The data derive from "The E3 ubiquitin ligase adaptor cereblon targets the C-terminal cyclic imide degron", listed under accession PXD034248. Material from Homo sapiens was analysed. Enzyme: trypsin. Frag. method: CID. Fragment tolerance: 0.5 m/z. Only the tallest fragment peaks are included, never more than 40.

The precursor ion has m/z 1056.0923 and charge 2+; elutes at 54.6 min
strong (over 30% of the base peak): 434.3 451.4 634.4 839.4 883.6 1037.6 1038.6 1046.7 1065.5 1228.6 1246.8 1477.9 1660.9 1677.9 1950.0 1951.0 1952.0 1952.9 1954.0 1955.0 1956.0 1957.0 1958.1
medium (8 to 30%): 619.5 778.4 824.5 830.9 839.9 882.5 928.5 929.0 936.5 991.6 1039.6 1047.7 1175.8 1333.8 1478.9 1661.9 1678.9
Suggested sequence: (tmtpro)-EAEGSSAEYK(tmtpro)K(tmtpro)
Conf.: near certain
Not ruled out: none close
PTMs: a TMTpro tag on the N-terminus, a TMTpro tag on K10 and a TMTpro tag on K11 | Molecular formula: C74[13C]21H154N16[15N]6O30 | Theoretical neutral mass: 2110.1728 Da | Error: -1.3 ppm | Share of listed intensity explained: 45% | From protein: Nuclear autoantigenic sperm protein (NASP, P49321) | Taxon: Homo sapiens | Neutral mass: 2110.170 Da | Residues the ladder does not order: A2-E3, G4-S5
Peak identities: 451.4 -> y_1+; 883.6 -> y_2+; 1046.7 -> y_3+; 1175.8 -> y_4+; 1246.8 -> y_5+; 1333.8 -> y_6+; 1477.9 -> y_8+; 1677.9 -> y_10+; 839.4 -> y_10++; 434.3 -> b_1+; 634.4 -> b_3+; 778.4 -> b_5+; 936.5 -> b_7+; 1065.5 -> b_8+; 1228.6 -> b_9+; 1660.9 -> b_10+; 830.9 -> b_10++ or y_10-H2O++; 1047.7 -> y_3+ isotope; 1478.9 -> y_8+ isotope; 1661.9 -> b_10+ isotope; 1678.9 -> y_10+ isotope